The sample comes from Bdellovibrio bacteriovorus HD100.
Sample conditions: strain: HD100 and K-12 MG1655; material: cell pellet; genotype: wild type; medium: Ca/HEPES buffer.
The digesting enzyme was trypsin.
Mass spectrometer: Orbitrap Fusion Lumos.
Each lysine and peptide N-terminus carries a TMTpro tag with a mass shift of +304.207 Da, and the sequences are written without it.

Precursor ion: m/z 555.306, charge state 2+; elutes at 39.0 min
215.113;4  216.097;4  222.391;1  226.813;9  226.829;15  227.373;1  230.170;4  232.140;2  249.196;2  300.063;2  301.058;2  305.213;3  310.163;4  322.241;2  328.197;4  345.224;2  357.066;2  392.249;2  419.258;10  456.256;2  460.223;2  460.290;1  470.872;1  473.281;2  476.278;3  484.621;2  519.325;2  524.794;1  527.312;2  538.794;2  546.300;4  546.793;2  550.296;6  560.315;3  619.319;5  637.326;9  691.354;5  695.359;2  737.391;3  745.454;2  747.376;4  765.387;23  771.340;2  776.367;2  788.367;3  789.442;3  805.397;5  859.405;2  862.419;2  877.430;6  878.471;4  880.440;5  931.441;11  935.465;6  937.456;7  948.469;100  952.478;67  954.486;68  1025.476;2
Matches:
1) NMSQIGR (confidence 99%)
PTMs: only the fixed ones | Chemical formula: C39[13C]7H81N13[15N]2O14S | Calculated monoisotopic mass: 1108.5984 Da | Share of listed intensity explained: 21% | Backbone bonds with an ion: 5 of 6 | Species: Bdellovibrio bacteriovorus | Observed mass: 1108.597 Da
Peak labels:
215.113;4(y_2-NH3)  216.097;4(none)  222.391;1(none)  226.813;9(none)  226.829;15(none)  227.373;1(none)  230.170;4(none)  232.140;2(y_2)  249.196;2(none)  300.063;2(none)  301.058;2(none)  305.213;3(tag ion)  310.163;4(none)  322.241;2(none)  328.197;4(y_3-NH3)  345.224;2(y_3)  357.066;2(none)  392.249;2(none)  419.258;10(b_1)  456.256;2(y_4-NH3)  460.223;2(none)  460.290;1(none)  470.872;1(none)  473.281;2(y_4)  476.278;3(none)  484.621;2(none)  519.325;2(none)  524.794;1(none)  527.312;2(none)  538.794;2(none)  546.300;4(p-H2O^2)  546.793;2(p-NH3^2)  550.296;6(b_2)  560.315;3(y_5)  619.319;5(b_3-H2O)  637.326;9(b_3)  691.354;5(y_6)  695.359;2(none)  737.391;3(a_4)  745.454;2(none)  747.376;4(b_4-H2O)  765.387;23(b_4)  771.340;2(none)  776.367;2(none)  788.367;3(none)  789.442;3(none)  805.397;5(none)  859.405;2(none)  862.419;2(none)  877.430;6(none)  878.471;4(b_5)  880.440;5(none)  931.441;11(none)  935.465;6(none)  937.456;7(none)  948.469;100(none)  952.478;67(none)  954.486;68(none)  1025.476;2(none)